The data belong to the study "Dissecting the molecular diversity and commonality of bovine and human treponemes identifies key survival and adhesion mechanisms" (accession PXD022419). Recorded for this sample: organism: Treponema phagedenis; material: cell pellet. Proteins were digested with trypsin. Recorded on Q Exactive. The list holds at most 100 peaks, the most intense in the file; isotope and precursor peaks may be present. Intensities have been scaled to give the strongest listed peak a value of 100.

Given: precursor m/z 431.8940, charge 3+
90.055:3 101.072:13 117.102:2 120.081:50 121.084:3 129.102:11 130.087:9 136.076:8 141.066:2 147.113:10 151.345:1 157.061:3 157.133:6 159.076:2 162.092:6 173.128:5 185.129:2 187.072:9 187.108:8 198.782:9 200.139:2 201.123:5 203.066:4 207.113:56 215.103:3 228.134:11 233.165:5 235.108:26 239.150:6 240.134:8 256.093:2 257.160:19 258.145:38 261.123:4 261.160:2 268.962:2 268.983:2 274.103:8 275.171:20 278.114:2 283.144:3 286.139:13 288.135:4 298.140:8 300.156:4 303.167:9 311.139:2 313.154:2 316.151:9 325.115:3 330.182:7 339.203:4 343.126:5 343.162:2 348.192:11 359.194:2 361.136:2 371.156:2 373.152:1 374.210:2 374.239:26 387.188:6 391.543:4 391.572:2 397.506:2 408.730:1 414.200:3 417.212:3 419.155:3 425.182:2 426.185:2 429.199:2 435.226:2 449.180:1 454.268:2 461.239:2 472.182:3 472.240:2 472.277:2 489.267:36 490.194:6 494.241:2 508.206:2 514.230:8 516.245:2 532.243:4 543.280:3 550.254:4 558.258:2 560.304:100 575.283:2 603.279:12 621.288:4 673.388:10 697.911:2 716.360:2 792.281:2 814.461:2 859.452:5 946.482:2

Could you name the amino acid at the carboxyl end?
Lysine (K).

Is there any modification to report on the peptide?
No, none to report.

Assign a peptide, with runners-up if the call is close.
SFLSDAIADVQK (secure)

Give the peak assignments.
y1 147.113 | y2 275.171 | y3 374.239 | y4 489.267 | y5 560.304 | y6 673.388 | y8 859.452 | y9 946.482 | b2 235.108 | b3 348.192 | b4 435.226 | b5 550.254 | b6 621.288 | y1-18 129.102 | y1-17 130.087 | y2-18 257.160 | y2-17 258.145 | y4-17 472.240 | y5-17 543.280 | b3-18 330.182 | b4-18 417.212 | b5-18 532.243 | b6-18 603.279 | b7-18 716.360 | a2 207.113 | int AI-28 157.133 | int DA-28 159.076 | int LS-28 173.128 | int AI 185.129 | int DA 187.072 | int DV-28 187.108 | int VQ-28 200.139 | int LS 201.123 | int SD 203.066 | int DV 215.103 | int VQ 228.134 | int FL-28 233.165 | int SDA-18 256.093 | int FL 261.160 | int SDA 274.103 | int ADV 286.139 | int LSD-18 298.140 | int DAI 300.156 | int LSD 316.151 | int DVQ 343.162 | int LSDA 387.188 | int ADVQ 414.200 | Q immonium 101.072 | F immonium 120.081 | F immonium iso1 121.084

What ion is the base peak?
Peak at m/z 560.304, assigned y5: the last 5 residues (ADVQK), charge 1+.

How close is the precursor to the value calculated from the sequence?
The error is -0.8 ppm relative to the theoretical m/z of 431.8944.

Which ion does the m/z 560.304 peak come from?
That's y5 at m/z 560.304, in other words the last 5 residues (ADVQK), charge 1+.

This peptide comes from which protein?
GMP synthase [glutamine-hydrolyzing] (guaA, A0AAE6M8Q4, Treponema phagedenis), residues 201 to 212.